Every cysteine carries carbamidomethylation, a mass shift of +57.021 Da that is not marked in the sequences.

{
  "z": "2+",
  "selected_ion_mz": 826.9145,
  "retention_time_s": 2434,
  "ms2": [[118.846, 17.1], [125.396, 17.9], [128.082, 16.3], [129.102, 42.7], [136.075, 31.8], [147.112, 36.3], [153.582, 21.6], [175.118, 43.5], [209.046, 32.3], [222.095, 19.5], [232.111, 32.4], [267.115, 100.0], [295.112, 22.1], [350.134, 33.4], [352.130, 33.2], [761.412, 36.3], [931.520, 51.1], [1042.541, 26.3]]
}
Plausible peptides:
  MYGELQGLNKAETAK - high, 90%
Molecular formula: C71H117N19O24S
Calculated monoisotopic mass: 1651.8240 Da
Mass error: -5.8 ppm
Cleavages seen: 5 of 14
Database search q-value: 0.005
From protein: 2,3-bisphosphoglycerate-dependent phosphoglycerate mutase (gpmA, A0A0K2G771)
Protein positions: 87-101
Taxon: Nitrospira moscoviensis
Order taken from the database: M1-Y2, E4-Q6, G7-L8, N9-A14
Peak labels:
- y1-H2O, 129.10
- immonium Y, 136.08
- y1, 147.11
- a2, 267.12
- b2, 295.11
- int. YGE, 350.13
- b3, 352.13
- y7, 761.41
- y9, 931.52
- y10-NH3, 1042.54

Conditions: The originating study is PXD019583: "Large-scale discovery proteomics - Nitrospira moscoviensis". Derived from Nitrospira moscoviensis. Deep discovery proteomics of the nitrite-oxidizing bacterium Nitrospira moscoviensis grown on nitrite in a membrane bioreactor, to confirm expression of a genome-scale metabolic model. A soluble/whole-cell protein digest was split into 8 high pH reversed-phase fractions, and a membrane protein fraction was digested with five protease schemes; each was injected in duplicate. Sample conditions: run type: fraction series; strain: M-1; genome: NZ_CP011801.1; material: cells; medium: NOB mineral salts medium with nitrite; setting: membrane bioreactor, steady state; extract: soluble protein fraction, high pH reversed-phase fractionated; fraction: high pH fraction 3. The proteins underwent trypsin digestion. Mass spectrometer used: Q Exactive.